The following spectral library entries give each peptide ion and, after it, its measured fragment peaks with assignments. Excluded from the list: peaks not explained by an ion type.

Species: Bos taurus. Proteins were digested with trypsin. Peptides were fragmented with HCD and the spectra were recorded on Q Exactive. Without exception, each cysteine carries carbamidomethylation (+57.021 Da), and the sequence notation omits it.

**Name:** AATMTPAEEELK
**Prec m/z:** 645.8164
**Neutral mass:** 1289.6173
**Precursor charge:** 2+
m/z (Th)           relative abundance ion
143.081            115                b_2
147.112            229                y_1
226.118            135                b_3-H2O
244.128            267                b_3
260.196            140                y_2
408.210            65                 y_7++
458.206            90                 b_5-H2O
458.732            115                y_8++
556.226            70                 int(PAEEE)
565.770            184                y_10-H2O++
718.353            89                 y_6
815.416            999                y_7
916.462            495                y_8
1047.504           237                y_9
Chance of being right: 99%

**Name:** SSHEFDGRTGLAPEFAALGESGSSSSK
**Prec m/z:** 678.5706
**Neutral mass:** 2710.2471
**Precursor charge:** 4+
m/z (Th)           relative abundance ion
147.113            132                y_1
321.178            56                 y_3
374.170            81                 int(PEF)
408.210            55                 y_4
441.173            72                 b_4
445.210            51                 int(APEF)
552.261            198                y_6
629.794            269                b_12++
639.295            347                y_7
742.842            681                b_14++
768.341            196                y_8
807.342            130                y_9-H2O
816.375            446                b_15++
825.359            999                y_9
851.896            532                b_16++
878.415            64                 b_17-H2O++
887.409            426                b_17++
938.443            187                y_10
1009.471           87                 y_11
1258.589           211                b_12
Chance of being right: 99%